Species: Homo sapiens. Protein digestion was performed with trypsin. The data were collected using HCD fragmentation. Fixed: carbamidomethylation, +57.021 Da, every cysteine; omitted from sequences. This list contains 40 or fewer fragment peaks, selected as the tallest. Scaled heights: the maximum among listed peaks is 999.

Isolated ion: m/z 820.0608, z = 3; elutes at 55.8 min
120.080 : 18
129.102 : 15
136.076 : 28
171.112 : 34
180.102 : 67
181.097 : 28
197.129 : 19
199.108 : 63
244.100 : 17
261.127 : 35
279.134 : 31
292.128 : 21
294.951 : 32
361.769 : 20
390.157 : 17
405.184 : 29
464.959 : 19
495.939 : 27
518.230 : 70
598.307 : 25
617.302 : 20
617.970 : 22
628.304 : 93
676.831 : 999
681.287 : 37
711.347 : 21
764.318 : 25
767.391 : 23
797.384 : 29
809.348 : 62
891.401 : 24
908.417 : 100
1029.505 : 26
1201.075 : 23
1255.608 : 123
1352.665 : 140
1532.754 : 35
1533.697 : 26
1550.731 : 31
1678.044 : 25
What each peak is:
1029.505,y9
1255.608,y11 +PE
628.304,y11^2
1352.665,y12 +P
676.831,y12^2
261.127,b2 +LM(ox)
518.230,b4 +EQ
681.287,b5 +Y
809.348,b6 +Q
908.417,b7 +V
129.102,y1-18
181.097,y3-18^2
1532.754,y14-18
197.129,b2-64
171.112,int. AV
199.108,int. PT
292.128,int. QY
120.080,imm F
136.076,imm Y
Plausible peptides: {"LM(ox)EQYQVPTPPEDFAVFATMK": 0.90}
Chemical formula: C112H168N24O34S2; Theoretical neutral mass: 2457.1596 Da; From protein: Dynein axonemal heavy chain 6 (DNAH6, Q9C0G6); Organism: Homo sapiens; Measured neutral mass: 2457.161 Da; Residues whose order the peaks leave open: L1-M2, E3-Q4, P8-T9, P11-E12, D13-K21